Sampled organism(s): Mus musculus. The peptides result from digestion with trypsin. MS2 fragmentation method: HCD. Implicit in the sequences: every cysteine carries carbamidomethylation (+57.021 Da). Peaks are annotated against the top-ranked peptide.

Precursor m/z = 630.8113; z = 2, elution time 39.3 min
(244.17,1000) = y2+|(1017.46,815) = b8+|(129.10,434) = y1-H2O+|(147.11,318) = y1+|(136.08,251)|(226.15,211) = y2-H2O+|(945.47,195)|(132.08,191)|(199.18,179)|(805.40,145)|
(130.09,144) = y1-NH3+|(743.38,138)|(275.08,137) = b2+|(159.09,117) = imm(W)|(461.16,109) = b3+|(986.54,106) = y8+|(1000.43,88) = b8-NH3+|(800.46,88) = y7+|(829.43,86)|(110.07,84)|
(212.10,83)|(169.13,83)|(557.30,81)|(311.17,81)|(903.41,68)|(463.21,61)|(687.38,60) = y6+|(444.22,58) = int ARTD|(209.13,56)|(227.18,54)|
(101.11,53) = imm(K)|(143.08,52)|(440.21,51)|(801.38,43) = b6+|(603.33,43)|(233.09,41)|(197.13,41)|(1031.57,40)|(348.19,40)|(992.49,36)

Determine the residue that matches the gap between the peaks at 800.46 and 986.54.
The match is tryptophan (W): gap 186.08, residue mass 186.08.

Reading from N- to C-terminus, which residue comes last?
Lysine (K)

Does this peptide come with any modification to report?
Negative.

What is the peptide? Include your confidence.
1. NCWLARTDPK (0.99)

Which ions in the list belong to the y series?
y1, y2, y6, y7 and y8.

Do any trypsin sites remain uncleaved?
Cleavage did not occur after R6; the total is 1.

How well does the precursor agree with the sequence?
Calculated m/z 630.8113 implies an error of 0.0 ppm.